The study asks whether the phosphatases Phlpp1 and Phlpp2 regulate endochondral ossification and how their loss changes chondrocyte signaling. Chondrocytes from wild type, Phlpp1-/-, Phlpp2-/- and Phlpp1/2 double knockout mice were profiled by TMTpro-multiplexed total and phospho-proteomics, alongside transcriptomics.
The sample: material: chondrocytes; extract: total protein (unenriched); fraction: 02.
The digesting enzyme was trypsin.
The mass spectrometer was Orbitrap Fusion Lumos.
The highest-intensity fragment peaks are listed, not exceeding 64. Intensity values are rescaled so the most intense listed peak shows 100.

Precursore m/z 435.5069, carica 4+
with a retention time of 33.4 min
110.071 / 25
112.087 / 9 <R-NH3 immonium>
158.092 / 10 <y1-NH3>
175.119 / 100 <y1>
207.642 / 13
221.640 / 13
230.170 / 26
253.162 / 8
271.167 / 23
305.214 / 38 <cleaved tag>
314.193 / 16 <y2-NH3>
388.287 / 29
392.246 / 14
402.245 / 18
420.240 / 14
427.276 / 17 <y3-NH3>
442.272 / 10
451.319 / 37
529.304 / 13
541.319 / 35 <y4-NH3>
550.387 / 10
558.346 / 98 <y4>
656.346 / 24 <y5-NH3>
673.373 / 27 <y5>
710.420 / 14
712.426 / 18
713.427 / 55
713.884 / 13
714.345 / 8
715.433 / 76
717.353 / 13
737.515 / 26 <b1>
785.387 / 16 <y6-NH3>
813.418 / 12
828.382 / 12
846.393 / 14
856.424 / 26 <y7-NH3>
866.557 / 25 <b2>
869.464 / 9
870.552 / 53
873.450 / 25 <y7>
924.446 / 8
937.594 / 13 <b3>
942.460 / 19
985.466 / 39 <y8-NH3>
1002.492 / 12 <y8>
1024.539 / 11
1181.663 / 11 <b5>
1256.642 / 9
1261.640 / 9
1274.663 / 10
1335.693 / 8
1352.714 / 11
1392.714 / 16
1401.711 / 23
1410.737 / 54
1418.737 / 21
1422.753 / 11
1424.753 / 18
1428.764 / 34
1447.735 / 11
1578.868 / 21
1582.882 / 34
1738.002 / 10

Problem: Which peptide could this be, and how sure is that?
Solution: (+304.21)-K(+304.21)EAEDNLRR, confident, 99%

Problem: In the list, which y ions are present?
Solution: y1, y4, y5, y7 and y8.